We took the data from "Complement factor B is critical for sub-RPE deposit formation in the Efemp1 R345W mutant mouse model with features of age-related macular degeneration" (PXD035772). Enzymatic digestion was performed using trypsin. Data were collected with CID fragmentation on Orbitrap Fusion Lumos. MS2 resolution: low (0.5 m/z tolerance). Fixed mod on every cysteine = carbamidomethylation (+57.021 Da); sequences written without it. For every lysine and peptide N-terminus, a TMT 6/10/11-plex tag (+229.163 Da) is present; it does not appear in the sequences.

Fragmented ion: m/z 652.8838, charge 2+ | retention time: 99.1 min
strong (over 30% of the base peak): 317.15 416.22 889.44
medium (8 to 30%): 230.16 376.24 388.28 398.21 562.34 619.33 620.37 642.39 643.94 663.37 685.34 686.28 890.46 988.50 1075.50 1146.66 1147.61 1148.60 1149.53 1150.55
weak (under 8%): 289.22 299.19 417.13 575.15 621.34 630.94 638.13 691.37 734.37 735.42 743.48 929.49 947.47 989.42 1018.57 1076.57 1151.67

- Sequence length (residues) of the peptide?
  The peptide is 7 residues long.

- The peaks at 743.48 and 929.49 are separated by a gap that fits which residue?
  It works out to 186.01, which fits tryptophan (W) (residue mass 186.08).

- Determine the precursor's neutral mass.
  Multiplying (m/z − 1.00728) by 2 gives a neutral mass of 1303.753 Da.

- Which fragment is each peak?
  289.22 [a1]; 317.15 [b1]; 376.24 [y1]; 388.28 [a2]; 398.21 [b2-H2O]; 416.22 [b2]; 417.13 [b2 M+1]; 562.34 [y2]; 642.39 [b4]; 643.94 [precursor-H2O++]; 663.37 [y3]; 743.48 [b5]; 889.44 [y5]; 890.46 [y5 M+1]; 929.49 [b6]; 988.50 [y6]; 989.42 [y6 M+1]

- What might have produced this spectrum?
  SVPETWK
Confidence: 98%
Also possible: -